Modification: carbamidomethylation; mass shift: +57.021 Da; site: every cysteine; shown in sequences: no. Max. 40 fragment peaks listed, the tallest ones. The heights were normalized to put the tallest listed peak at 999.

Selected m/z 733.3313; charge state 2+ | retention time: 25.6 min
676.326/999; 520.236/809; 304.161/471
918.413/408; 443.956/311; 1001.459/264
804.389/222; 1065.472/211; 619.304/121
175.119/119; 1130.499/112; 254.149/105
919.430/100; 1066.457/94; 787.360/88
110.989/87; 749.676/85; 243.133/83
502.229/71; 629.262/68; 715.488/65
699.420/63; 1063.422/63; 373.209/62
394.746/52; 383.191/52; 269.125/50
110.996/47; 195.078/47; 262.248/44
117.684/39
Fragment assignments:
175.119,y1 +R
304.161,y2 +E
520.236,y4 +SE
619.304,y5 +V
676.326,y6 +G
804.389,y7 +Q
1065.472,y9 +M[Oxidation]N
502.229,y4-H2O
787.360,y7-NH3
1001.459,y9-CH4SO
1130.499,y10-CH4SO
254.149,b3-H2O
383.191,b4-H2O
243.133,internal LE
Ranked matches:
1. ASLEM[Oxidation]NQGVSEER (prob. 99%)
Modified residues: oxidation on M5
Elemental formula: C57H96N18O25S
Matched intensity: 69%
Backbone bonds with an ion: 7 of 12
Source protein: Kinetochore-associated protein DSN1 homolog (DSN1, Q9H410)
Protein positions: 40-52
Species: Homo sapiens
Neutral mass: 1464.648 Da
Residues whose order the peaks leave open: A1-E4, M5-N6, S10-E11

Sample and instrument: The sample analysed here came from Homo sapiens. Ion dissociation was performed by HCD.